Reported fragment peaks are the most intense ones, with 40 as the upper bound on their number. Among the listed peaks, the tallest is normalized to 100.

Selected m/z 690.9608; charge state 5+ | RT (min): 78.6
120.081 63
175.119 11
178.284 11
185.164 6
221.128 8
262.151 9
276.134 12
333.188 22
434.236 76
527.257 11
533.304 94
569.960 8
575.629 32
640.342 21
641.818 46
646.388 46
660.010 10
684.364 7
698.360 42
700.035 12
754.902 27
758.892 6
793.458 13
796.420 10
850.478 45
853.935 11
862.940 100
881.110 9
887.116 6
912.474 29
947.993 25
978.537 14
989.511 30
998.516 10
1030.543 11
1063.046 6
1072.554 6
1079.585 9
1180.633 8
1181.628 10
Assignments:
y(1): 175.119
y(2): 262.151
y(3): 333.188
y(4): 434.236
y(5): 533.304
y(6): 646.388
y(7): 793.458
y(8): 850.478
y(9): 978.537
y(10): 1079.585
y(11): 1180.633
b(5): 527.257
b(6): 640.342
b(10): 1030.543
b(12) 2+: 641.818
b(13) 2+: 698.360
b(14) 2+: 754.902
b(16) 2+: 862.940
b(16) 3+: 575.629
b(17) 2+: 912.474
b(18) 2+: 947.993
b(19) 2+: 998.516
b(15)-H2O 2+: 796.420
b(16)-H2O 2+: 853.935
b(19)-H2O 2+: 989.511
b(20)-H2O 2+: 1063.046
int. FQ: 276.134
imm. F: 120.081
y(11) isotope: 1181.628
Ranked matches: {"RGPESLPVGHHDIITDVATFQTTQGFIVTASR": "confident, 99%"}
Mass error: -0.4 ppm | Share of listed intensity explained: 90% | Bond coverage: 21 of 31 | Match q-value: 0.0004 | Source protein: Phosphoinositide 3-kinase regulatory subunit 4 (PIK3R4, Q99570) | Location: 1319-1350 | Neutral mass: 3449.768 Da | Order taken from the database: R1-S5, P7-H10, H11-D12, T15-D16, F20-Q21

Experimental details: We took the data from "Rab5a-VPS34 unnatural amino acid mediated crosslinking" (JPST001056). Material from Homo sapiens was analysed. The sample: material: SDS-PAGE gel band of crosslinked product (~126 kDa); treatment: crosslinking with Rab5a(Q79L)-GTP carrying BrCO6K at position 84; crosslinking partner: VPS34 complex II. Peptides were produced with trypsin as the protease. These spectra were measured on Orbitrap Fusion Lumos.